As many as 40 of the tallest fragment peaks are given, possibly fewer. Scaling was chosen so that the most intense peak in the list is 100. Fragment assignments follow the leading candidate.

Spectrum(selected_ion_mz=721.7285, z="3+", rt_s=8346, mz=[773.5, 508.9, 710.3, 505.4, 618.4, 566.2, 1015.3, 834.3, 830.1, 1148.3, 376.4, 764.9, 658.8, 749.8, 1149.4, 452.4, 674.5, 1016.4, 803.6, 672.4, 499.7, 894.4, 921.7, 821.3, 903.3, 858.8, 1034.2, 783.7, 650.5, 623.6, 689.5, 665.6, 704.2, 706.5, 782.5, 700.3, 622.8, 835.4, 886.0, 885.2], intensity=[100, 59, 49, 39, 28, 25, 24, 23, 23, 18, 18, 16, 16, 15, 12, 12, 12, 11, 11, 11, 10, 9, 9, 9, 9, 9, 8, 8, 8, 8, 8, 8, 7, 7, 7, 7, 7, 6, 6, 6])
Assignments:
- 376.4: y1 +K[+229.1629]
- 505.4: y2 +E
- 618.4: y3 +I
- 689.5: y4 +A
- 803.6: y5 +N
- 665.6: y10^2+
- 650.5: b4
- 834.3: b6 +AI
- 921.7: b7 +S
- 623.6: b10^2+ +LNP
- 773.5: b13^2+ +DNA
- 830.1: b14^2+ +I
- 894.4: b15^2+ +E
- 835.4: b6 isotope
Best hit: [+229.1629]-GTFDAISLNPDNAIEK[+229.1629]
Reliability: 0.99
Formula: C90[13C]8H157N21[15N]2O31; Calculated monoisotopic mass: 2162.1625 Da; Bonds covered: 9 of 15; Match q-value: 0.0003

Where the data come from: Source organism: Homo sapiens. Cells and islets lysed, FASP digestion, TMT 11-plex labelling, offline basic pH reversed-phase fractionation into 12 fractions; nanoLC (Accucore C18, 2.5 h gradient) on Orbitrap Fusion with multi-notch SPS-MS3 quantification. Recorded for this sample: run type: fraction series; material: hiPSC-derived pancreatic endocrine cells and adult pancreatic islets (mixed in TMT pool); extract: basic pH reversed-phase peptide fraction. The enzyme used for digestion was trypsin. Mass spectrometer Orbitrap Fusion, fragmentation CID. Low-resolution MS/MS; allow 0.5 m/z on fragment masses.